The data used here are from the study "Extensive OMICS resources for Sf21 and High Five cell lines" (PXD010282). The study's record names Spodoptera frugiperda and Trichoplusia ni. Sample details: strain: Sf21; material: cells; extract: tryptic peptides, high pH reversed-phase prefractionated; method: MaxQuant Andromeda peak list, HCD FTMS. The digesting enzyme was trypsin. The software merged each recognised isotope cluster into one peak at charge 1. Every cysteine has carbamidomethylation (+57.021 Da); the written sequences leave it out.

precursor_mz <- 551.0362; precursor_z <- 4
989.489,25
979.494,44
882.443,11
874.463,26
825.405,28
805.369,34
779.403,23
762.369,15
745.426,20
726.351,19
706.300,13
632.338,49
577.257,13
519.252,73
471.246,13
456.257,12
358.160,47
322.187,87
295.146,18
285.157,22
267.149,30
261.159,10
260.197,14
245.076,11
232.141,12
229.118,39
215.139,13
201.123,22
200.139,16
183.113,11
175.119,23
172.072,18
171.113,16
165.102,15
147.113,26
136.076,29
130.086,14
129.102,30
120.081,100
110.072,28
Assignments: 147.113 = y1 +K, 726.351 = y6, 882.443 = y8 +GV, 979.494 = y9 +P, 171.113 = b2 +LG, 285.157 = b3 +N, 129.102 = y1-18, 130.086 = y1-17, 200.139 = y2-18, 201.123 = y2-17, 110.072 = immonium H, 120.081 = immonium F
Likeliest peptide: LGNLLANHFNQPGVDQHQAK (highly likely)
Molecular formula: C96H149N31O29
Precursor error: +0.9 ppm
Matched intensity: 33%
Cleavages seen: 6 of 19
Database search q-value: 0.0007
Order not fixed by the main ion series: L1-G2, L4-Q11, G13-V14, D15-A19